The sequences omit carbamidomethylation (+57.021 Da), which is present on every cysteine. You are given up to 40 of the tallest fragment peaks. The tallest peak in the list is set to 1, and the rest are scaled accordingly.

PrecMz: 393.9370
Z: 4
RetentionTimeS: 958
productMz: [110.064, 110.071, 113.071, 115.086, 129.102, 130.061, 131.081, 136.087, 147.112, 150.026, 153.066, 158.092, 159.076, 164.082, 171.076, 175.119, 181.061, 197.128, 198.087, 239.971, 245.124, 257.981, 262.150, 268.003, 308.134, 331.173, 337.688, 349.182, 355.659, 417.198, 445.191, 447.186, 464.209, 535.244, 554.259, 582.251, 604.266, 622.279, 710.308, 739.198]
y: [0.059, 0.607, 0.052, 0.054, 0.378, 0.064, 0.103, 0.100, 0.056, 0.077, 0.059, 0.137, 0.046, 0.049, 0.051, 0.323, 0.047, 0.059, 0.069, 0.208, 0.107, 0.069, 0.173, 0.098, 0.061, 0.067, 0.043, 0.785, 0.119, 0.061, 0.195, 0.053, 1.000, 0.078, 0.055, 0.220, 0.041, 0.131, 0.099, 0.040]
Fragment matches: y1 +R (175.119), y2 +S (262.150), y3 +S (349.182), y4 +D (464.209), y5 +A (535.244), y6 +S (622.279), b1 +[+26.0157]-H (164.082), b3 +GS (308.134), b4 +H (445.191), b5 +H (582.251), b6 +Q (710.308), b6²⁺ (355.659), y1-NH3 (158.092), y2-NH3 (245.124), y3-H2O (331.173), y4-NH3 (447.186), y6-H2O (604.266), a1 (136.087), a4 (417.198), a5 (554.259), internal SA-CO (131.081), internal SA (159.076), imm H (110.071)
Suggested sequence: [+26.0157]-HGSHHQLQSADSSR, 90%
Theoretical neutral mass: 1571.7189 Da | Intensity explained: 76% | Bond coverage: 11 of 13 | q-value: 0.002 | Taxon: Homo sapiens | Measured neutral mass: 1571.719 Da

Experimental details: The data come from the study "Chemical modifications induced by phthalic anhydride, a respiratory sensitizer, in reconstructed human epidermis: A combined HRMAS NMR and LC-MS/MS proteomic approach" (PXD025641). The sample was taken from Homo sapiens. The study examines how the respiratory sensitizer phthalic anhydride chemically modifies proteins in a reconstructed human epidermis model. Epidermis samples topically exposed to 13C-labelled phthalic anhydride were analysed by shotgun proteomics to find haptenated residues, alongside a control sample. Digestion of the proteins employed trypsin. The instrument used was Q Exactive HF.